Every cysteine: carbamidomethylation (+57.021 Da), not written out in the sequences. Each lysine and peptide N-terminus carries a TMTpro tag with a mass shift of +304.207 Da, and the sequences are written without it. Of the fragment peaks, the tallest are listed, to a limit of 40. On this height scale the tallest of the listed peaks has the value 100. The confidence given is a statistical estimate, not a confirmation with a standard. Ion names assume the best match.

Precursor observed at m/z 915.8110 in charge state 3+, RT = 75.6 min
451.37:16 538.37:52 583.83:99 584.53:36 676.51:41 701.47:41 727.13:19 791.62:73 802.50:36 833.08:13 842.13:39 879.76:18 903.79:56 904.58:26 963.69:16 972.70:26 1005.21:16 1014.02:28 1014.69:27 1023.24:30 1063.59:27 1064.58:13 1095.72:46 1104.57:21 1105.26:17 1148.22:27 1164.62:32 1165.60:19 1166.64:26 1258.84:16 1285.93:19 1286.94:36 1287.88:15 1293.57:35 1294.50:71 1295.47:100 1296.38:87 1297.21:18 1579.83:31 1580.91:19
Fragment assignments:
  451.37 y1
  538.37 y2
  701.47 y3
  802.50 y4
  1063.59 y6
  1164.62 y7
  1293.57 y8
  1579.83 y11
  1005.21 y15²⁺
  1166.64 b5
  583.83 b5²⁺
  676.51 b7²⁺
  727.13 b8²⁺
  791.62 b9²⁺
  842.13 b10²⁺
  972.70 b12²⁺
  1023.24 b13²⁺
  1104.57 b14²⁺
  1148.22 b15²⁺
  833.08 b10-H2O²⁺
  1014.02 b13-H2O²⁺
  1095.72 b14-H2O²⁺
  963.69 b12-H2O²⁺ or b3-NH3
  1064.58 y6+i
  1165.60 y7+i
  1580.91 y11+i
Potential peptides: {"KENADGQTETCTTYSK": 0.99}
PTMs: only the fixed ones; Monoisotopic mass: 2744.4109 Da; Intensity explained: 61%; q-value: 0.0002; Source protein: Phagosome assembly factor 1 (PHAF1, Q9BSU1); Observed mass: 2744.411 Da; Order not fixed by the main ion series: E2-D5, G6-Q7, C11-T12

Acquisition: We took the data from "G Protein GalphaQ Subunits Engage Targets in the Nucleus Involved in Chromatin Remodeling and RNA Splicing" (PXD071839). organism=Homo sapiens. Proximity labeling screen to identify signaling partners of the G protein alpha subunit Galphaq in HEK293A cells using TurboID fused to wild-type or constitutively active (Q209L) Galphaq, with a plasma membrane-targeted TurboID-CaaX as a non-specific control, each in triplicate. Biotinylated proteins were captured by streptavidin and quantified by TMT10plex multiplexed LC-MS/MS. Sample conditions: strain: HEK293A; material: cells; extract: streptavidin pulldown of biotinylated proteins; multiplexed conditions: Galphaq(Q209L)-TurboID, Galphaq(wild type)-TurboID, TurboID-CaaX control. The enzyme used for digestion was trypsin. Mass spectrometer Orbitrap Fusion, fragmentation CID. Fragment masses are of low resolution, good to about 0.5 m/z.